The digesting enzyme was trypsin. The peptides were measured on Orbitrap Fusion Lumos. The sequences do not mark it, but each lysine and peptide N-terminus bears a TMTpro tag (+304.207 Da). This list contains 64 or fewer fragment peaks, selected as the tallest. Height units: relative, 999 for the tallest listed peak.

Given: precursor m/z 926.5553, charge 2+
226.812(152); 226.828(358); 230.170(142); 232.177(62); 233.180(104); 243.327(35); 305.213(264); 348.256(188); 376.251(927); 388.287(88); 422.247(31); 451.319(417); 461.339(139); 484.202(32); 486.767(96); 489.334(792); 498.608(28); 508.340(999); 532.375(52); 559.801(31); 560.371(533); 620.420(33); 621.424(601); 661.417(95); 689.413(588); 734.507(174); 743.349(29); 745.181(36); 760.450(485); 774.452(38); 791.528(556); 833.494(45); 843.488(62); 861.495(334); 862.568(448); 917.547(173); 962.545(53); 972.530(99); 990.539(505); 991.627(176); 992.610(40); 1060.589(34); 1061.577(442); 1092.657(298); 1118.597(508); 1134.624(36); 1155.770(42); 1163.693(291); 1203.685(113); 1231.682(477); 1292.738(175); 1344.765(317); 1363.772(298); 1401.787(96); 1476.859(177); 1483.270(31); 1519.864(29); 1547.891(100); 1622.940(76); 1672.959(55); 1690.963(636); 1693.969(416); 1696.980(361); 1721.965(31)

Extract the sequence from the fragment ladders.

The precursor has m/z 926.5553 and charge 2+, which gives a neutral mass of 1851.096 Da.

y-ion series, C-terminus onward, starting at 19.018 (water plus a proton):
y1 451.319: +432.301 = K(+304.21)
y2 508.340: +57.021 = G
y3 621.424: +113.084 = L/I
y4 734.507: +113.083 = L/I
y5 791.528: +57.021 = G
y6 862.568: +71.040 = A
y8 1092.657: +230.089 = perhaps E + T, or M + V (order unknown)
y9 1163.693: +71.036 = A
y10 1292.738: +129.045 = E
y11 1363.772: +71.034 = A
y12 1476.859: +113.087 = L/I
Last y -> MH+ (whole peptide): 375.24 = A with the terminal +304.21

b series, reading in from the N-terminus, initial value a proton (1.007):
b1 376.251: +375.244 = A with the terminal +304.21
b2 489.334: +113.083 = L/I
b3 560.371: +71.037 = A
b4 689.413: +129.042 = E
b5 760.450: +71.037 = A
b6 861.495: +101.045 = T
b7 990.539: +129.044 = E
b8 1061.577: +71.038 = A
b9 1118.597: +57.020 = G
b10 1231.682: +113.085 = L/I
b11 1344.765: +113.083 = L/I
b12 1401.787: +57.022 = G
Step from the final b ion to the whole peptide (MH+ - H2O): 432.31 = K(+304.21)

AIAEATEAGLLGK matches; calculated mass 1851.096 Da. These steps cannot tell L from I.

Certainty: 0.99
Assigned peaks: 305.213 [tag ion] | 348.256 [a1] | 376.251 [b1] | 451.319 [y1] | 461.339 [a2] | 489.334 [b2] | 508.340 [y2] | 532.375 [a3] | 560.371 [b3] | 621.424 [y3] | 661.417 [a4] | 689.413 [b4] | 734.507 [y4] | 760.450 [b5] | 791.528 [y5] | 843.488 [b6-H2O] | 861.495 [b6] | 862.568 [y6] | 917.547 [precursor-H2O++] | 962.545 [a7] | 972.530 [b7-H2O] | 990.539 [b7] | 1061.577 [b8] | 1092.657 [y8] | 1118.597 [b9] | 1163.693 [y9] | 1203.685 [a10] | 1231.682 [b10] | 1292.738 [y10] | 1344.765 [b11] | 1363.772 [y11] | 1401.787 [b12] | 1476.859 [y12]